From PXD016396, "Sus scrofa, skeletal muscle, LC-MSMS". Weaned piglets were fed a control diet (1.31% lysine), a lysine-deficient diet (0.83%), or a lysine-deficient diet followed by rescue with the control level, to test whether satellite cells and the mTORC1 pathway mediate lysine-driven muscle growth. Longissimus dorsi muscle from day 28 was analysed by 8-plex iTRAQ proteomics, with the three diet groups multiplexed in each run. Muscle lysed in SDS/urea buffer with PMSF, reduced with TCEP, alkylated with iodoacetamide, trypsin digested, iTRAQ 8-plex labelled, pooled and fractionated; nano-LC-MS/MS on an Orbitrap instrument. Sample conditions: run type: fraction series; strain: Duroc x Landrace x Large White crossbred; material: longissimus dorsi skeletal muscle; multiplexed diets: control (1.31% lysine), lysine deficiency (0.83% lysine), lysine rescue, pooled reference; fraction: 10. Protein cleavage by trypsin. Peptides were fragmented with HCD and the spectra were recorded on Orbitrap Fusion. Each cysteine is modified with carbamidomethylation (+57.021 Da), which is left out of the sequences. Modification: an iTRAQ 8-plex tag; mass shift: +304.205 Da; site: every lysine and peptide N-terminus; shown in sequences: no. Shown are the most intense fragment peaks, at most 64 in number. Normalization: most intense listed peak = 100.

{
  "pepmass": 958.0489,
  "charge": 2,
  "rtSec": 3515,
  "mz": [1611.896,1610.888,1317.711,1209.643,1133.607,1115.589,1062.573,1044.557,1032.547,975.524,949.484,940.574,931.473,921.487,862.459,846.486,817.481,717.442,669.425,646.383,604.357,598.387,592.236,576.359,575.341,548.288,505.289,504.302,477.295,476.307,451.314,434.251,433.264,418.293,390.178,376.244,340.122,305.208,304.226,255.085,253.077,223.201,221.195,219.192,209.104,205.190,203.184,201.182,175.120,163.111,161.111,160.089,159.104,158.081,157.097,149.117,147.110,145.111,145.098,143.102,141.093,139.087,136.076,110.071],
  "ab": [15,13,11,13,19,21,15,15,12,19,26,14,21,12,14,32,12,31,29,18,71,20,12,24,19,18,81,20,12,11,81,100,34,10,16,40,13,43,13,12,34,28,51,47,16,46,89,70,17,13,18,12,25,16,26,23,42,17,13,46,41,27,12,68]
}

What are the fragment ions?
451.31 → y1 +K
598.39 → y2 +F
669.43 → y3 +A
940.57 → y6 +GTI
434.25 → b1 +E
505.29 → b2 +A
604.36 → b3 +V
717.44 → b4 +L
846.49 → b5 +E
975.52 → b6 +E
1032.55 → b7 +G
1133.61 → b8 +T
1317.71 → b10 +IA
1115.59 → b8-18
477.30 → a2
576.36 → a3

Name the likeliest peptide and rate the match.
EAVLEEGTIAFK (0.99)

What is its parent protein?
Platelet glycoprotein 4 (CD36, A0A0B8RW07), residues 41 to 52.

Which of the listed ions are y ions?
y1, y2, y3 and y6.

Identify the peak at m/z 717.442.
The ion observed at m/z 717.442 is b4. It represents the first 4 residues (EAVL), charge 1+.

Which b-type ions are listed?
b1, b2, b3, b4, b5, b6, b7, b8 and b10.